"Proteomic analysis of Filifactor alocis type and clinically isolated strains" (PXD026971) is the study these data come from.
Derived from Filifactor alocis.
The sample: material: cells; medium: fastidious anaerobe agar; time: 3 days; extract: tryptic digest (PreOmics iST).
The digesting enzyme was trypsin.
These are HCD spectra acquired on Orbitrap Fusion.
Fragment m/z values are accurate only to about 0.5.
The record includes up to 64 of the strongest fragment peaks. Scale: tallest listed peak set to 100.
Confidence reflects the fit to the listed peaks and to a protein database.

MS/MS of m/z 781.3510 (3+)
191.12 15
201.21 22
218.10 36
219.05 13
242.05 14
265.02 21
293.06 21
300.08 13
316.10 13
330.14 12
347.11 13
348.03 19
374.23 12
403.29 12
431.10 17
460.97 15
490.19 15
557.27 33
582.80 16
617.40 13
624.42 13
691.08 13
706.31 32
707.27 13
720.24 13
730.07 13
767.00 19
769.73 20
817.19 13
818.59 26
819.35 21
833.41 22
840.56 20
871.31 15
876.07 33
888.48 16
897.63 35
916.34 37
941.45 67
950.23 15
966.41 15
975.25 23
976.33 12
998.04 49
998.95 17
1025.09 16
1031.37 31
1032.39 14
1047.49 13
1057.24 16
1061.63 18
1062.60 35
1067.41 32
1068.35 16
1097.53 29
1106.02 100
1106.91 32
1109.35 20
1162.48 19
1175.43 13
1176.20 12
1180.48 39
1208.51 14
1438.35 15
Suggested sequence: MSELMDRFGIMDDDEPIEAK, 0.99
Mods: none; Formula: C98H156N24O36S3; Calculated mass: 2341.0276 Da; Precursor error: +1.5 ppm; Matched intensity: 45%; Cleavages seen: 13 of 19; Source protein: Protein translocase subunit SecA (secA, E8RK69); Protein positions: 608-627; Order not shown by the fragments: R7-G9, D13-E15, P16-I17, A19-K20
Fragment assignments: 218.10 is y2; 347.11 is y3; 557.27 is y5; 916.34 is y8; 1031.37 is y9; 1162.48 is y10; 818.59 is y14^2+; 876.07 is y15^2+; 941.45 is y16^2+; 998.04 is y17^2+; 1062.60 is y18^2+; 1106.02 is y19^2+; 348.03 is b3; 1067.41 is b9; 1180.48 is b10; 191.12 is a2; 330.14 is y3-NH3 or b3-H2O; 1032.39 is y9 13C; 1068.35 is b9 13C